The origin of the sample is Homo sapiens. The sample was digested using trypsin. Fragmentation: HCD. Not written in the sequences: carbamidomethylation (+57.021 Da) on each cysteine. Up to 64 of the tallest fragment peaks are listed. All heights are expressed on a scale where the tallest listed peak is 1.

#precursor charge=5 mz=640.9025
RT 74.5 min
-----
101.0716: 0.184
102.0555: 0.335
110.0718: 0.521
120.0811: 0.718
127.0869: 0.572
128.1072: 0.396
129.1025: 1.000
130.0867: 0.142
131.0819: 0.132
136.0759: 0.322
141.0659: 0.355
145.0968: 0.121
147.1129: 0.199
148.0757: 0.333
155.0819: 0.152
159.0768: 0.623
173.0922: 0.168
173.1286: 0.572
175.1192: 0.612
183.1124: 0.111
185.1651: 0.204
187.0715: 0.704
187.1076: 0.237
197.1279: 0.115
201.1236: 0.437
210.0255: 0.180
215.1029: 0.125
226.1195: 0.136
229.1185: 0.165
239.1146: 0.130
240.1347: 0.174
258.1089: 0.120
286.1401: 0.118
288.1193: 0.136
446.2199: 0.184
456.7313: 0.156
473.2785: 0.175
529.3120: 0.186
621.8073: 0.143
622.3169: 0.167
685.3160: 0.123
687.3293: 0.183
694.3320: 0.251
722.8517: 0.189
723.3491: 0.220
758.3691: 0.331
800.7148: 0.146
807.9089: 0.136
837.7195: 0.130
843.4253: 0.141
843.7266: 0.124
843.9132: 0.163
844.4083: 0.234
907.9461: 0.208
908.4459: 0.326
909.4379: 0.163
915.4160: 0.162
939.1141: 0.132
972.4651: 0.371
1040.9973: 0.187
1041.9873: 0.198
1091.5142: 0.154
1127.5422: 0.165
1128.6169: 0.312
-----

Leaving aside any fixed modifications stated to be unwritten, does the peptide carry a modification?
No, none.

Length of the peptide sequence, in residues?
Its length is 29 residues.

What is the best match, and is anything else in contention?
VTGEADVEFATHEEAVAAMSKDRANMQHR
Certainty: 0.99
Close rivals: n/a

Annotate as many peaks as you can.
immonium Q = 101.07; immonium E = 102.06; immonium H = 110.07; immonium F = 120.08; a2 = 173.13; y1 = 175.12; b2-H2O = 183.11; b2 = 201.12; b3-H2O = 240.13; int. GEA = 258.11; y4++ = 286.14; int. TGE = 288.12; y7++ = 456.73; y10++ = 621.81; y5 = 685.32; y11++ = 687.33; y18+++ = 694.33; y12++ = 722.85; y12++ iso1 = 723.35; y13++ = 758.37; y21+++ = 800.71; y14++ = 807.91; y15++ = 843.43; y22+++ = 843.73; y16++ = 907.95; y16++ iso1 = 908.45; y17++ = 972.47; y18++ = 1041.00; y19++ = 1091.51

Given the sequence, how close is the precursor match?
m/z calculated: 640.9028. Resulting error: -0.4 ppm.

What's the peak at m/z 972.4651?
m/z 972.4651 is labelled y17++, which refers to the last 17 residues (EEAVAAMSKDRANMQHR), charge 2+.

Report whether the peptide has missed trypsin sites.
Total missed: 2 (after K21 and R23).